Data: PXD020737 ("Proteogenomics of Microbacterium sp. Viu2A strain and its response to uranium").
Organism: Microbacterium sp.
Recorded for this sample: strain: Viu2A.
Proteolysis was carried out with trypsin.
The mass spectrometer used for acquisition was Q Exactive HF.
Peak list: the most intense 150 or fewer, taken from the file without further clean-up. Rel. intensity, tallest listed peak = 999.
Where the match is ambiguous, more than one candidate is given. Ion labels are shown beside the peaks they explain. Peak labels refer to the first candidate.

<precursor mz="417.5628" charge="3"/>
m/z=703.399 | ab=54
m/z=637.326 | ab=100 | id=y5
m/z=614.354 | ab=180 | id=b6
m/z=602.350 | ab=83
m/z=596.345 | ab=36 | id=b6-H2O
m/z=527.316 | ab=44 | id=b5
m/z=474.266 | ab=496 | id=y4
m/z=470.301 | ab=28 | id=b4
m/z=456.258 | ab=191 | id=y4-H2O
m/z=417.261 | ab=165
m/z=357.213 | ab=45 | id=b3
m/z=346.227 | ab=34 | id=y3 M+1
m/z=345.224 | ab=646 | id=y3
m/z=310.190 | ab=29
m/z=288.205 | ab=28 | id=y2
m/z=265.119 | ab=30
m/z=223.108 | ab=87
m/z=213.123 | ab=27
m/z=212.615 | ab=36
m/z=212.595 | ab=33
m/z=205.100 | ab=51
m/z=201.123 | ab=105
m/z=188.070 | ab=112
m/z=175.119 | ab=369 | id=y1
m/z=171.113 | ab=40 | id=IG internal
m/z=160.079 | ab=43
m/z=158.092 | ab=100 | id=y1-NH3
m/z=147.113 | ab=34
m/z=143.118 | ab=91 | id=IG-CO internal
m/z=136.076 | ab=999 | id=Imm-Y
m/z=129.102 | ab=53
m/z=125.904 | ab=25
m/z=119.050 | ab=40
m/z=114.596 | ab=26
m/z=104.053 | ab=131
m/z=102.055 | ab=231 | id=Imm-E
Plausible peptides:
1. KVEIGSYEGIR (prob. 70%)
2. KVEIGSYEGLR (prob. 25%)
These differ only by I and L, which have the same mass.